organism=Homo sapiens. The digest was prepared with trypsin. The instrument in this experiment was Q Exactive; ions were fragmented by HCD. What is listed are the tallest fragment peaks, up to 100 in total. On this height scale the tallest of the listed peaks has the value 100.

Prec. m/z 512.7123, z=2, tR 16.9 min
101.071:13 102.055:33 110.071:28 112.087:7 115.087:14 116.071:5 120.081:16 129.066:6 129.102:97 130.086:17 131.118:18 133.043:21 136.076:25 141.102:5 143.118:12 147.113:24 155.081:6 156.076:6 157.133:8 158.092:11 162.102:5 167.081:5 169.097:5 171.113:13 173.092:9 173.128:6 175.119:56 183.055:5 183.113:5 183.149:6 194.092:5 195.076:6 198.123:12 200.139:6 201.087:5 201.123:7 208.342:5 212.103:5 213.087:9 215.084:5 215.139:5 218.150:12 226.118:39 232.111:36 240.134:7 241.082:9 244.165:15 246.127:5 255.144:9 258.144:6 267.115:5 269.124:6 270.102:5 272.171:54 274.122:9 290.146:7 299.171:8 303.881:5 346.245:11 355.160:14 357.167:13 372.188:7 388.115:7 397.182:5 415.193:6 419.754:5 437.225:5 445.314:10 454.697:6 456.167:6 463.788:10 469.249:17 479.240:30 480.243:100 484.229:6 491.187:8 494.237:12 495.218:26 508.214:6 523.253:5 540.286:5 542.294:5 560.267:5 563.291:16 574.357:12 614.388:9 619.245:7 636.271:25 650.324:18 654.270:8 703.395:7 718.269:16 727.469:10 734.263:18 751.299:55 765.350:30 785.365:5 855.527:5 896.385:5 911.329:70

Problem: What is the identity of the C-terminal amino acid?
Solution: R = arginine.

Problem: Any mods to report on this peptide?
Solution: Affirmative: carbamidomethylation on C2 and dioxidation on W5.

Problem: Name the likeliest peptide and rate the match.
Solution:
- IC(cam)DQW(diox)DR | very likely

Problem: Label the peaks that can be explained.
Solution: 175.119 -> y(1) +R, 290.146 -> y(2) +D, 508.214 -> y(3) +W(diox), 636.271 -> y(4) +Q, 751.299 -> y(5) +D, 911.329 -> y(6) +C(cam), 456.167 -> y(6)(2+), 274.122 -> b(2) +IC(cam), 158.092 -> y(1)-NH3, 491.187 -> y(3)-NH3, 619.245 -> y(4)-NH3, 246.127 -> a(2), 101.071 -> Imm-Q, 112.087 -> Imm-R-NH3, 133.043 -> Imm-C(cam)

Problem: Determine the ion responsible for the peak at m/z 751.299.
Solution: m/z 751.299 is identified as y(5), representing the last 5 residues (DQWDR), charge 1+.